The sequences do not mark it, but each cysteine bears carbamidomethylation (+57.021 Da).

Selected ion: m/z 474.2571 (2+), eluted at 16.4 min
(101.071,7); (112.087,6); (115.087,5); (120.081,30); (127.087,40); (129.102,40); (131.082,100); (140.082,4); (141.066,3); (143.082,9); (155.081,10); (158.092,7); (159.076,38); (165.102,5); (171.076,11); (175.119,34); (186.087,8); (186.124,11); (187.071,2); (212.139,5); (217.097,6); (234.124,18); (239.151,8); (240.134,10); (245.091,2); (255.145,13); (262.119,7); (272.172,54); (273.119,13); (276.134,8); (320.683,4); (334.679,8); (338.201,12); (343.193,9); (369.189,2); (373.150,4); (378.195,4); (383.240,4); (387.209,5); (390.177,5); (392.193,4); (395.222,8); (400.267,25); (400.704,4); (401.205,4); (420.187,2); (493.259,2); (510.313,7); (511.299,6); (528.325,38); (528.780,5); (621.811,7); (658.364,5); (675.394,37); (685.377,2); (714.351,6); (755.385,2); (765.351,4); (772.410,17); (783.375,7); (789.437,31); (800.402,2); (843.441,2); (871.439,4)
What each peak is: {"y1": 175.119, "y2": 272.172, "y3": 400.267, "y4": 528.325, "y5": 675.394, "y5^2": 338.201, "y6": 789.437, "y6^2": 395.222, "b2": 159.076, "b3": 273.119, "b4": 420.187, "y1-NH3": 158.092, "y2-NH3": 255.145, "y3-NH3": 383.240, "y4-H2O": 510.313, "y4-NH3": 511.299, "y5-NH3": 658.364, "y6-NH3": 772.410, "y7-NH3": 843.441, "b2-H2O": 141.066, "b7-H2O": 755.385, "b7-H2O^2": 378.195, "a2": 131.082, "a4": 392.193, "int AN": 186.087, "int NF-CO": 234.124, "int NF": 262.119, "int FQ": 276.134, "int NFQ": 390.177, "imm(Q)": 101.071, "imm(R-NH3)": 112.087, "imm(F)": 120.081}
Suggested sequence: SANFQKPR [secure, 99%]
Modified residues: none
Molecular formula: C41H66N14O12
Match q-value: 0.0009
Source protein: Myosin-7 (MYH7, P12883)
Organism: Homo sapiens
Residues whose order the peaks leave open: S1-A2

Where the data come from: The sample comes from Homo sapiens. Experimental condition: material: normal palmar fascia explant tissue; clinical group: normal (carpal tunnel surgery control). Proteolysis was carried out with trypsin. Instrument: Q Exactive.